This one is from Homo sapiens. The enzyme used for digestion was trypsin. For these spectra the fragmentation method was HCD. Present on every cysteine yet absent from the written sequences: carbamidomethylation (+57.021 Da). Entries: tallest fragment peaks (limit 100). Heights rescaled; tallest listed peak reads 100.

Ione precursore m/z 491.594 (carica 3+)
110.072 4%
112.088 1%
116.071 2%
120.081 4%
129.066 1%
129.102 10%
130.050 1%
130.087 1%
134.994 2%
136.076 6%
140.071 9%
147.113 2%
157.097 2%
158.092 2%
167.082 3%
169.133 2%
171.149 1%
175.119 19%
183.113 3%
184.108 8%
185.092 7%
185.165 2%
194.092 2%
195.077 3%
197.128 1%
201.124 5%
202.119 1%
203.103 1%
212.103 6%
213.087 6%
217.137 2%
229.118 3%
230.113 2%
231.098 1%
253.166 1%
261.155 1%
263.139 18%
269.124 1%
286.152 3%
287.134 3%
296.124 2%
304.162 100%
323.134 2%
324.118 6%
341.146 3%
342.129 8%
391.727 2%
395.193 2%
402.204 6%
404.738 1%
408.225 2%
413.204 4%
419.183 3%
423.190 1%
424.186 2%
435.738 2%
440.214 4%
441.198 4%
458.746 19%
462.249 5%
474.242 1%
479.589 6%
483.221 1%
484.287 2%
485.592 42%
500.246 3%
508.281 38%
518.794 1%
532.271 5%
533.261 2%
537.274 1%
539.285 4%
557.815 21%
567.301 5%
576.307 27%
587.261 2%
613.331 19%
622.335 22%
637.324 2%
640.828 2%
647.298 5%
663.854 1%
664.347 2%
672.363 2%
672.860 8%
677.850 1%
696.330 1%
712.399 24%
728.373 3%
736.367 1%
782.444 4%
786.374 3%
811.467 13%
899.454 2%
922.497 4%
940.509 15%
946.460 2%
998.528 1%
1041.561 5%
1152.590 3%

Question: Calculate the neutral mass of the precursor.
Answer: Using (m/z − 1.00728) × 3, the mass is 1471.760 Da.

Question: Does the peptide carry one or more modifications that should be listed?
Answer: No, there is none to report.

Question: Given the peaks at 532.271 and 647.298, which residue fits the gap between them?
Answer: The interval measures 115.027 and matches aspartate (D), residue mass 115.027.

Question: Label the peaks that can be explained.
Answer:
| m/z | ion |
|---|---|
| 175.119 | y1+ +R |
| 304.162 | y2+ +E |
| 532.271 | y4+ +ID |
| 647.298 | y5+ +D |
| 402.204 | y6++ +R |
| 458.746 | y7++ +I |
| 508.281 | y8++ +V |
| 557.815 | y9++ +V |
| 622.335 | y10++ +E |
| 672.860 | y11++ +T |
| 230.113 | b2+ +QT |
| 158.092 | y1-NH3+ |
| 286.152 | y2-H2O+ |
| 287.134 | y2-NH3+ |
| 786.374 | y6-NH3+ |
| 899.454 | y7-NH3+ |
| 998.528 | y8-NH3+ |
| 613.331 | y10-H2O++ |
| 663.854 | y11-H2O++ |
| 664.347 | y11-NH3++ |
| 212.103 | b2-H2O+ |
| 213.087 | b2-NH3+ |
| 341.146 | b3-H2O+ |
| 342.129 | b3-NH3+ |
| 440.214 | b4-H2O+ |
| 441.198 | b4-NH3+ |
| 539.285 | b5-H2O+ |
| 404.738 | b7-H2O++ |
| 462.249 | b8-H2O++ |
| 518.794 | b9-H2O++ |
| 1152.590 | b10-NH3+ |
| 576.307 | b10-H2O++ |
| 640.828 | b11-H2O++ |
| 202.119 | a2+ |
| 485.592 | p-H2O+++ |
| 201.124 | int. EV-CO |
| 203.103 | int. TE-CO |
| 229.118 | int. EV |
| 231.098 | int. TE |
| 484.287 | int. VIRD |
| 500.246 | int. RDID |
| 112.088 | imm(R-NH3) |

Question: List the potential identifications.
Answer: QTEVVIRDIDER, probability 0.99